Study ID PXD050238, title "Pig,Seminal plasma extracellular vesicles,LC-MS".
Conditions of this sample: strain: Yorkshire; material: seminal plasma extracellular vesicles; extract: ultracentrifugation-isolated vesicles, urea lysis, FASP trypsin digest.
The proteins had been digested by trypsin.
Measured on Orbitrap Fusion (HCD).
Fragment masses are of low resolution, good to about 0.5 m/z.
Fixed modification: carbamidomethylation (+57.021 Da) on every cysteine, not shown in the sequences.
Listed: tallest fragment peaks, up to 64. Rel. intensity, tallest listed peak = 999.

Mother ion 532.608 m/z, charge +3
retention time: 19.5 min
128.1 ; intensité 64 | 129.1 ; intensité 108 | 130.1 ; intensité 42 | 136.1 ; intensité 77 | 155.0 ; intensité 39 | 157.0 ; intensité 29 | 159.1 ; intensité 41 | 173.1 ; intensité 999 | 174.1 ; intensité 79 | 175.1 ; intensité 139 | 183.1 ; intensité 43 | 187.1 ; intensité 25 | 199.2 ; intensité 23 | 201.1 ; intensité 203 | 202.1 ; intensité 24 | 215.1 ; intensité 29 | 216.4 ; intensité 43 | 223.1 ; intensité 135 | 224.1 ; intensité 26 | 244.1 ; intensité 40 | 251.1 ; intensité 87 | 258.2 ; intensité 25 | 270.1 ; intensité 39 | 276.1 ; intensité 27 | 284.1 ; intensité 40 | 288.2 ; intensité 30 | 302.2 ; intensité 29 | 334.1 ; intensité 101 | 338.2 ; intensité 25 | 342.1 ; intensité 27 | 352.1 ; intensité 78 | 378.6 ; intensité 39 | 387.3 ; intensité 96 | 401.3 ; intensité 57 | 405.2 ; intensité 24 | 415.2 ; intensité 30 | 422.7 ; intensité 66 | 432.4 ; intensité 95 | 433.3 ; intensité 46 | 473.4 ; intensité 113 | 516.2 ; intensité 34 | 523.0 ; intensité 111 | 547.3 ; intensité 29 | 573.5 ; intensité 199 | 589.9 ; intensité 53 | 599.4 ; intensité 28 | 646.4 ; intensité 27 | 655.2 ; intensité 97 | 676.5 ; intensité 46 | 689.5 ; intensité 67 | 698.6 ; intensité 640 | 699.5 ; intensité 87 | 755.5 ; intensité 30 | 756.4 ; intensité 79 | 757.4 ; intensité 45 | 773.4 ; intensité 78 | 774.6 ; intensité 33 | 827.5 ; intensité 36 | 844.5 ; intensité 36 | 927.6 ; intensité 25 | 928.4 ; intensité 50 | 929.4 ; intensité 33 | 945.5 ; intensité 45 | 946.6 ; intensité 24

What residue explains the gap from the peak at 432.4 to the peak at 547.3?
The gap is 114.9, which matches aspartate (D), residue mass 115.0.

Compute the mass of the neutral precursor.
1594.802 Da = 3 × (m/z − 1.00728).

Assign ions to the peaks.
y1 +R 175.1, y3 +TR 432.4, y4 +D 547.3, y5 +E 676.5, y6 +P 773.4, y6^2+ 387.3, y7 +A 844.5, y7^2+ 422.7, y8 +T 945.5, y8^2+ 473.4, y9^2+ +V 523.0, y10^2+ +T 573.5, y11^2+ +Y 655.2, y12^2+ +S 698.6, b2 +TV 201.1, b3 +S 288.2, b2-H2O 183.1, a2 173.1, Imm-Y 136.1, y6 isotope 774.6, y8 isotope 946.6

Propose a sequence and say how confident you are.
TVSYTVTAPEDTRR [secure]

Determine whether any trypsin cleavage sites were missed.
1: after R13.

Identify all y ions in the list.
y1, y3, y4, y5, y6, y7, y8, y9, y10, y11 and y12.